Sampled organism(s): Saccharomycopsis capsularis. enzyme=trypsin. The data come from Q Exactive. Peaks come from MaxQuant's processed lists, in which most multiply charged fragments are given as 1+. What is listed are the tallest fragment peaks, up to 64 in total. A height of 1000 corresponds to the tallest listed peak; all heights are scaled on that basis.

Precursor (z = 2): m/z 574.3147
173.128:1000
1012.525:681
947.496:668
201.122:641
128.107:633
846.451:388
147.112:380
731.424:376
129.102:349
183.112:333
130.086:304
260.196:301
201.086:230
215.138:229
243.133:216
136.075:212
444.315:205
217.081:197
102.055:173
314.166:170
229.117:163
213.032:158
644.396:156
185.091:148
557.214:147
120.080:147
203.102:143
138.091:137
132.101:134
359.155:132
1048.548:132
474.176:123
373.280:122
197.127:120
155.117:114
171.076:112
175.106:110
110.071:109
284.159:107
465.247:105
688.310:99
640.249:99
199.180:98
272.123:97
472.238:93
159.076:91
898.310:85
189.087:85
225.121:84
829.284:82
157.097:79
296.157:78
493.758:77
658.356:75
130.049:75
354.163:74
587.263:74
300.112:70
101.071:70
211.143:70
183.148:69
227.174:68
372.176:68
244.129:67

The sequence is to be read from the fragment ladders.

The precursor, m/z 574.3147 with charge state 2+, has neutral mass 1146.615 Da.

For the y series, read from the C-terminus and start from water plus a proton (19.018):
y1 147.112: +128.094 = K
y2 260.196: +113.084 = L/I
y3 373.280: +113.084 = L/I
y4 444.315: +71.035 = A
y6 644.396: +200.081 = perhaps A + E (order unknown)
y7 731.424: +87.028 = S
y8 846.451: +115.027 = D
y9 947.496: +101.045 = T
y10 1048.548: +101.052 = T
The gap from the last y ion to the whole peptide (MH+) is 99.07, which corresponds to V

What the steps support is VTTDS<200.081>ALLK; they leave the rest open. L stands for leucine or isoleucine, which have the same mass.

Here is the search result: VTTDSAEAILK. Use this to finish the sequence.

AE accounts for the 200.081 gap (calc. 200.080).
Peptide mass: 1146.613 Da (calculated).

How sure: firm, 99%
Peak annotations:
ion	m/z
y1 +K	147.112
y2 +L	260.196
y3 +I	373.280
y4 +A	444.315
y6 +AE	644.396
y7 +S	731.424
y8 +D	846.451
y9 +T	947.496
y10 +T	1048.548
b2 +VT	201.122
y1-H2O	129.102
y1-NH3	130.086
y9-H2O++	465.247
b2-H2O	183.112
b3-H2O	284.159
a2	173.128
internal SA	159.076
internal TT-CO	175.106
internal TT-H2O	185.091
internal TD-CO	189.087
internal IL-CO	199.180
internal AE	201.086
internal TT	203.102
internal TD	217.081
internal IL	227.174
internal AEA	272.123
internal SAEA	359.155
Imm-E	102.055